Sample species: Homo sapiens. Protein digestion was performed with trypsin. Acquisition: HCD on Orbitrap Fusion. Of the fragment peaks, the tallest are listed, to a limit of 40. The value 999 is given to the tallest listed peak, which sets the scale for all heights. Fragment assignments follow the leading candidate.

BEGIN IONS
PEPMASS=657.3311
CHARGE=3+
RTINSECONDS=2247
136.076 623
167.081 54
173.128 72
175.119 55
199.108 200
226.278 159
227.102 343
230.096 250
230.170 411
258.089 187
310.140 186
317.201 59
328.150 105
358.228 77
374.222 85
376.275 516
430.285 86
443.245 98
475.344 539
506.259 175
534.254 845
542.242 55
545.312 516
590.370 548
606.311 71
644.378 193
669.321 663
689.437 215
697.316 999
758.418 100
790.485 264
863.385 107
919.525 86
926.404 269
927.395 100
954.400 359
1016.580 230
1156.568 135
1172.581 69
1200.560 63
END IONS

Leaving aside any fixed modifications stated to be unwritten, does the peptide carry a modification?
Yes, it bears a TMT 6/10/11-plex tag on the N-terminus, carbamidomethylation on C3, carbamidomethylation on C6 and a TMT 6/10/11-plex tag on K13.

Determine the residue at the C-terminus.
Lysine, written K.

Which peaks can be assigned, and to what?
- y(1), 376.275
- y(2), 475.344
- y(3), 590.370
- y(4), 689.437
- y(5), 790.485
- y(6), 919.525
- y(7), 1016.580
- b(2), 374.222
- b(3), 534.254
- b(4), 697.316
- b(6), 954.400
- a(3), 506.259
- a(4), 669.321
- a(6), 926.404
- internal PE-CO, 199.108
- internal PE, 227.102
- internal PC[+57.0215]-CO, 230.096
- internal PC[+57.0215], 258.089
- internal PET-H2O, 310.140
- internal PET, 328.150
- internal PETVD, 542.242
- Imm-Y, 136.076
- whole tag, 230.170

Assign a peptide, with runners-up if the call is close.
[+229.1629]-GSC[+57.0215]YPC[+57.0215]PETVDVK[+229.1629]
Certainty: 99%

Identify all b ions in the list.
b2, b3, b4 and b6.

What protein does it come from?
NF-X1-type zinc finger protein NFXL1 (NFXL1, Q6ZNB6), residues 515 to 527.